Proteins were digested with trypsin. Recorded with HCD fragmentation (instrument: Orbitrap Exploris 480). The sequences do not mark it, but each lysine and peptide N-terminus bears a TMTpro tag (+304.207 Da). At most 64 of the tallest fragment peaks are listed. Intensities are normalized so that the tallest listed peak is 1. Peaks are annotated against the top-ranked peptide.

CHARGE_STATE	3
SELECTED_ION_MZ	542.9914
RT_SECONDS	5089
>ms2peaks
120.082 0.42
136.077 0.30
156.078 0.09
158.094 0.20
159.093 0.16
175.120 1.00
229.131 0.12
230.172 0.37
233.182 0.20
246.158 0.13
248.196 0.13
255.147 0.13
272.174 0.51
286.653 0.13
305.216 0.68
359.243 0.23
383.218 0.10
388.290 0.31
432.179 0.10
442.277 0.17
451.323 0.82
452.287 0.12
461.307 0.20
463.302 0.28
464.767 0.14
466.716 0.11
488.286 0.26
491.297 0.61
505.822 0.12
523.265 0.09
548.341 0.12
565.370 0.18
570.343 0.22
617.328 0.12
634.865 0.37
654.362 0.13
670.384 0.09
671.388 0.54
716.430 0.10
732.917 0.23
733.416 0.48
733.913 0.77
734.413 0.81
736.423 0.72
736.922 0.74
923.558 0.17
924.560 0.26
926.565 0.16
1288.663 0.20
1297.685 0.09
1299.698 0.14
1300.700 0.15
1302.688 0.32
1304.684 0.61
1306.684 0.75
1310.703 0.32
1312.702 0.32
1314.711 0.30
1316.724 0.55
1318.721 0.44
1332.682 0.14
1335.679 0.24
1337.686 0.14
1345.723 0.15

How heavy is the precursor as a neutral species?
The calculation (m/z − 1.00728) × 3 returns 1625.952 Da.

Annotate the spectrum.
175.120: y(1) | 246.158: y(2) | 359.243: y(3) | 488.286: y(4) | 617.328: y(5) | 491.297: b(1) | 505.822: b(3)++ | 570.343: b(4)++ | 634.865: b(5)++ | 158.094: y(1)-NH3 | 229.131: y(2)-NH3 | 463.302: a(1) | 159.093: immonium W | 305.216: cleaved tag

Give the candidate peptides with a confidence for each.
WSKEELAR
Est. probability: 0.99

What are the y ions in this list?
y1, y2, y3, y4 and y5.

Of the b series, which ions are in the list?
b1, b3, b4 and b5.